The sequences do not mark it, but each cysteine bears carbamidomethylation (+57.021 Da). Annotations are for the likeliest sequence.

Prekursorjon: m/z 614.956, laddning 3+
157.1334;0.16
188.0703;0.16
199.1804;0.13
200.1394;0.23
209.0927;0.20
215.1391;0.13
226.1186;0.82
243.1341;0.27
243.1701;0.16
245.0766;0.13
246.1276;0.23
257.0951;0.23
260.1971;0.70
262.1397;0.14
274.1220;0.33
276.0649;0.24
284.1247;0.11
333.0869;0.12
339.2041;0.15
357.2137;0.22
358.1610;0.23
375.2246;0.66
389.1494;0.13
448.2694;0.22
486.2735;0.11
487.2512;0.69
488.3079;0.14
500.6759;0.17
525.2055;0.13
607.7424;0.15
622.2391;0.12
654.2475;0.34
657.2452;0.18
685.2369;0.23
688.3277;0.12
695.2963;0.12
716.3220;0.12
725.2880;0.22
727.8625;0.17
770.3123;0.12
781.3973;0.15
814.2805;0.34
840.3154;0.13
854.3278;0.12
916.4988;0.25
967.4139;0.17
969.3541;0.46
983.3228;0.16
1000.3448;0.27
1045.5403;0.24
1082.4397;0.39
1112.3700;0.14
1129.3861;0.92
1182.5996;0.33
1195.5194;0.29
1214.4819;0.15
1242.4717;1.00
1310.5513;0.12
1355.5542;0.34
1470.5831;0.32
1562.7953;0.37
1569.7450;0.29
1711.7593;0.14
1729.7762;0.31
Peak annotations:
* 243.17 = y2-NH3
* 246.13 = a2
* 260.20 = y2
* 274.12 = b2
* 333.09 = int(CDG)
* 357.21 = y3-H2O
* 358.16 = int(DEL)
* 375.22 = y3
* 389.15 = b3
* 488.31 = y4
* 727.86 = y13++
* 916.50 = y8
* 1045.54 = y9
* 1182.60 = y10
* 1214.48 = a11
* 1242.47 = b11
* 1355.55 = b12
* 1569.75 = y14
* 1711.76 = b15
* 1729.78 = y15
Top candidate: ICDGSQHEADELIDKL
Assignment confidence: 99%
Also possible: none
Formula: C76H123N21O30S
Share of listed intensity explained: 37%
Bond coverage: 11 of 15
From protein: Phosphoenolpyruvate carboxykinase [GTP] (pck-2, O02286)
Precursor neutral mass: 1841.846 Da
Residues whose order the peaks leave open: G4-Q6, A9-E11

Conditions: The sample was obtained from Caenorhabditis elegans. Experimental condition: strain: syp-4::ha(ie29); gfp::cosa-1(meIs8); genotype: HA-tagged SYP-4, GFP-tagged COSA-1; material: meiotic nuclei from germline; time: young adult (48 hours after L1); medium: peptone-enriched nematode growth medium with E. coli OP50; treatment: bait: anti-HA antibody (SYP-4::HA); extract: anti-HA immunoprecipitation, in-gel digestion. The peptides result from digestion with chymotrypsin.